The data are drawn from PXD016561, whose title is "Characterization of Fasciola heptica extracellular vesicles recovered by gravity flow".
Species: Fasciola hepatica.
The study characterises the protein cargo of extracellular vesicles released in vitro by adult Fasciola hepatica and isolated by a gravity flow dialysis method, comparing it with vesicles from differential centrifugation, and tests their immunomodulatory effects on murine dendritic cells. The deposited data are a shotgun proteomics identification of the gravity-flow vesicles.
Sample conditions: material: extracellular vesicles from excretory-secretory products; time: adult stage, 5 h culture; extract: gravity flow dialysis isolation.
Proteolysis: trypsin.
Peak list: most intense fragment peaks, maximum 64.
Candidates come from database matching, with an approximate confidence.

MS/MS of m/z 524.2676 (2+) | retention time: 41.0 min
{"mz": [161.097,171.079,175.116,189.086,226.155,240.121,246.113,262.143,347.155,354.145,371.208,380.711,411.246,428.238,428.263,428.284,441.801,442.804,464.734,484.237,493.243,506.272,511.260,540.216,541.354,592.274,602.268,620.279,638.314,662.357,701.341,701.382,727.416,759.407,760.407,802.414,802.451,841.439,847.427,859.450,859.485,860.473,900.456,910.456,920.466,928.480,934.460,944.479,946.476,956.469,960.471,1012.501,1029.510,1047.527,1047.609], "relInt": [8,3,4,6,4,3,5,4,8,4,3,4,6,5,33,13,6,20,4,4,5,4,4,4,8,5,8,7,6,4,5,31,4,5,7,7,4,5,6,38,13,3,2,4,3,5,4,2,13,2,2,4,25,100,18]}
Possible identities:
1) TSGTC(cam)LPGVR 0.99
Elemental formula: C42H74N14O15S
Monoisotopic mass: 1046.5179 Da
Precursor mass error: +2.6 ppm
Residues the ladder does not order: P7-V9
Fragment ions: [(171.079, "b2-H2O"), (175.116, "y1"), (189.086, "b2"), (246.113, "b3"), (347.155, "b4"), (428.263, "y4"), (464.734, "y9-H2O^2"), (541.354, "y5"), (592.274, "a6"), (602.268, "b6-H2O"), (620.279, "b6"), (701.382, "y6"), (802.414, "y7"), (841.439, "y8-H2O"), (859.450, "y8"), (928.480, "y9-H2O"), (946.476, "y9"), (1047.527, "parent")]